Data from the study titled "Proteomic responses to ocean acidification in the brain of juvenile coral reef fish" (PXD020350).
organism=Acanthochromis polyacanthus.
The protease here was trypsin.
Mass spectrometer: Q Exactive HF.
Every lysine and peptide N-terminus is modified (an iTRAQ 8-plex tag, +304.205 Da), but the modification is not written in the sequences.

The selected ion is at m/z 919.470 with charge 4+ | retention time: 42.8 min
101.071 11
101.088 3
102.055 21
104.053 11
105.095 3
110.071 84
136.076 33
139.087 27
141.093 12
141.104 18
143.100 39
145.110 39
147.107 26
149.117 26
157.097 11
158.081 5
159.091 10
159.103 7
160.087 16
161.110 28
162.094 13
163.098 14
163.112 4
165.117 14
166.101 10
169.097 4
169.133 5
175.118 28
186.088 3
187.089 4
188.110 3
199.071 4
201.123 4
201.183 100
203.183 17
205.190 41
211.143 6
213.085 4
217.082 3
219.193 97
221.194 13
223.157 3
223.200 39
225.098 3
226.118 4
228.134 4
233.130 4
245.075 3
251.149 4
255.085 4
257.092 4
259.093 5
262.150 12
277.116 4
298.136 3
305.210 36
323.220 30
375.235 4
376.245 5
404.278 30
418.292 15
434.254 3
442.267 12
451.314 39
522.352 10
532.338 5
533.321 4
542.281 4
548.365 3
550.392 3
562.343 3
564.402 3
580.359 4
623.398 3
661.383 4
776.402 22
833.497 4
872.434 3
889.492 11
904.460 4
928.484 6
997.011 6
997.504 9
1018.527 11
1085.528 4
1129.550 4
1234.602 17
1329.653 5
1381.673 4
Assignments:
mz,ion
175.12,y1 +R
375.24,y3 +VT
928.48,y13^2
997.01,y14^2 +H
404.28,b1 +V
532.34,b2 +Q
661.38,b3 +E
776.40,b4 +D
889.49,b5 +L
1018.53,b6 +E
1234.60,b8 +SE
1381.67,b9 +F
101.07,Q immonium
102.06,E immonium
104.05,M immonium
110.07,H immonium
305.21,whole tag
997.50,y14^2 iso1
Peptide matches:
  VQEDLESEFTSLHSVLDEMKENMVTR, probability 0.90
Chemical formula: C143[13C]14H256N40[15N]2O54S2
Explained intensity: 26%
Backbone bonds with an ion: 12 of 25
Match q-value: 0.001